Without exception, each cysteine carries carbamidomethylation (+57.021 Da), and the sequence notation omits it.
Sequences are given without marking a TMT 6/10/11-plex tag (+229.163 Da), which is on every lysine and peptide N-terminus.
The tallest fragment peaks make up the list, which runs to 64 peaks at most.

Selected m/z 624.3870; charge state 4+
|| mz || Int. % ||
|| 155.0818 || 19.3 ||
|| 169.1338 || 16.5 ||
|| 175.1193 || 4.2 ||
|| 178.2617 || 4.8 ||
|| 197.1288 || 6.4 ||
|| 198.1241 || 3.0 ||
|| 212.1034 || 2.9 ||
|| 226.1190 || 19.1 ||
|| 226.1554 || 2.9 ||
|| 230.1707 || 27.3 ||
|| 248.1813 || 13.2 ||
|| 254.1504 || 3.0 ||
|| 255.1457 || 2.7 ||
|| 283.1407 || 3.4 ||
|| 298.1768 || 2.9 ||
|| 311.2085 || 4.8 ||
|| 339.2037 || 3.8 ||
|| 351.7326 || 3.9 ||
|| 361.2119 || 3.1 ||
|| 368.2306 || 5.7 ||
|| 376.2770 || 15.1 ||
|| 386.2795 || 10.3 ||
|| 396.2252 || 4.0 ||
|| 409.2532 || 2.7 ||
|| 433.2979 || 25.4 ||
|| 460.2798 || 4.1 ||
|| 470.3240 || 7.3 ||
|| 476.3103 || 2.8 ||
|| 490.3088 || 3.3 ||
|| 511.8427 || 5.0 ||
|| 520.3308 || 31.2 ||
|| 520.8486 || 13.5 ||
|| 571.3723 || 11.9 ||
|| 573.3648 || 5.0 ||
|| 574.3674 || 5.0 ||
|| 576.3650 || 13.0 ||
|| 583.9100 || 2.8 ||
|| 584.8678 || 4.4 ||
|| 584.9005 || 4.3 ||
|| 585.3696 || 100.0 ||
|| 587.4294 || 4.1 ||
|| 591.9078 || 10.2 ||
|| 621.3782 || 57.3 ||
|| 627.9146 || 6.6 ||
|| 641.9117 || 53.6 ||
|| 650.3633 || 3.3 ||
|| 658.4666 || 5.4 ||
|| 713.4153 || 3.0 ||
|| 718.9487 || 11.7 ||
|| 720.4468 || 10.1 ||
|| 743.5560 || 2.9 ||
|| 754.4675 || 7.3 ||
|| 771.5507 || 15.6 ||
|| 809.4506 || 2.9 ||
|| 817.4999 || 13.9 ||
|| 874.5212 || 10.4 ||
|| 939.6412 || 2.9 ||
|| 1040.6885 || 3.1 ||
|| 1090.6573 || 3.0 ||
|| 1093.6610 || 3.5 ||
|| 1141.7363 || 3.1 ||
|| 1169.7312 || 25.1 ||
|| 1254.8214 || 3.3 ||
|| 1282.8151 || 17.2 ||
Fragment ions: 376.2770 y1 +K | 433.2979 y2 +G | 520.3308 y3 +S | 621.3782 y4 +T | 720.4468 y5 +V | 817.4999 y6 +P | 409.2532 y6^2 | 874.5212 y7 +G | 587.4294 b1 +K | 658.4666 b2 +A | 771.5507 b3 +L | 386.2795 b3^2 | 939.6412 b5 +PA | 470.3240 b5^2 | 1040.6885 b6 +T | 520.8486 b6^2 | 1169.7312 b7 +E | 585.3696 b7^2 | 1282.8151 b8 +I | 641.9117 b8^2 | 718.9487 b10^2 +PG | 754.4675 b11^2 +A | 511.8427 b6-H2O^2 | 576.3650 b7-H2O^2 | 743.5560 a3 | 1141.7363 a7 | 1254.8214 a8 | 155.0818 internal-PG | 169.1338 internal-PV-CO | 197.1288 internal-PV | 226.1190 internal-PGA | 254.1504 internal-GPV | 298.1768 internal-PVT | 339.2037 internal-IPGA | 396.2252 internal-PGALG | 230.1707 cleaved tag
Proposed sequence: KALPATEIPGALGPVTSGK (0.99)
Monoisotopic mass: 2493.5139 Da; Share of listed intensity explained: 81%; Bond coverage: 16 of 18; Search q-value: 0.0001; Protein: Ribosomal L1 domain-containing protein 1 (Rsl1d1, G3GWL7); Protein's organism: Cricetulus griseus; Observed mass: 2493.519 Da

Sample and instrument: Taxonomy: Cricetulus griseus. The digest was prepared with trypsin. Instrument and fragmentation method: Orbitrap Fusion Lumos, HCD.